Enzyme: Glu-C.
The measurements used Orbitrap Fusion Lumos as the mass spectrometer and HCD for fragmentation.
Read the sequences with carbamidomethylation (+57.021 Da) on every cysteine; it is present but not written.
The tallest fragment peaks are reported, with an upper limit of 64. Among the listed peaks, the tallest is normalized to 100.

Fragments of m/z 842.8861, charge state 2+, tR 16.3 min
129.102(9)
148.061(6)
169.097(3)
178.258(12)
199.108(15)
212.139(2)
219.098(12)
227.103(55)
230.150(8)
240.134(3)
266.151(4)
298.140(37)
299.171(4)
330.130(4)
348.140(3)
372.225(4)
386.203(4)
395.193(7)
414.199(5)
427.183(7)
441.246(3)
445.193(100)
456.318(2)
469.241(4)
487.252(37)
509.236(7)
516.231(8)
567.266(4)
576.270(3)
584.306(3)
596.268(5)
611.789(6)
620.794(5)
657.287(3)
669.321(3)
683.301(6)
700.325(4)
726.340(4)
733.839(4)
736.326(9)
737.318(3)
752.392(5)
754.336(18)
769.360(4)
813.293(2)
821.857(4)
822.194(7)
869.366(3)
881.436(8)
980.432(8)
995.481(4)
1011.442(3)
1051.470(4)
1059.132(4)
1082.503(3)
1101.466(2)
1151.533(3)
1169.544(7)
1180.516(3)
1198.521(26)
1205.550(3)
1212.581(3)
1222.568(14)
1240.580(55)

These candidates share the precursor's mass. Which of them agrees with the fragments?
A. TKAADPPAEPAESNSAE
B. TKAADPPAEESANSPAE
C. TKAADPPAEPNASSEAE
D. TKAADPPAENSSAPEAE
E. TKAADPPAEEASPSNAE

D, peptide TKAADPPAENSSAPEAE. Matches among the b and y ions: 12 for A, 12 for B, 14 for C, 21 for D and 12 for E.

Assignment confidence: confident, 99%
Fragment matches:
445.193: y4
1240.580: b13
227.103: internal PE
487.252: b5
298.140: internal PAE
1198.521: y12
199.108: internal PE-CO
1222.568: b13-H2O
219.098: y2
516.231: y5
881.436: b9
230.150: b2
509.236: internal PPAEN
427.183: y4-H2O
1169.544: b12
395.193: internal PPAE
148.061: y1
611.789: b13-H2O++
752.392: b8
596.268: internal PPAENS
620.794: b13++
386.203: internal KAAD
266.151: internal PPA
769.360: b16++
330.130: y3-H2O
995.481: b10
469.241: b5-H2O
372.225: b4
733.839: b15++
348.140: y3
1082.503: b11
1212.581: a13
1151.533: b12-H2O
669.321: b14++
584.306: b6
1180.516: y12-H2O
169.097: internal PA
576.270: b12-H2O++
1101.466: y11
212.139: b2-H2O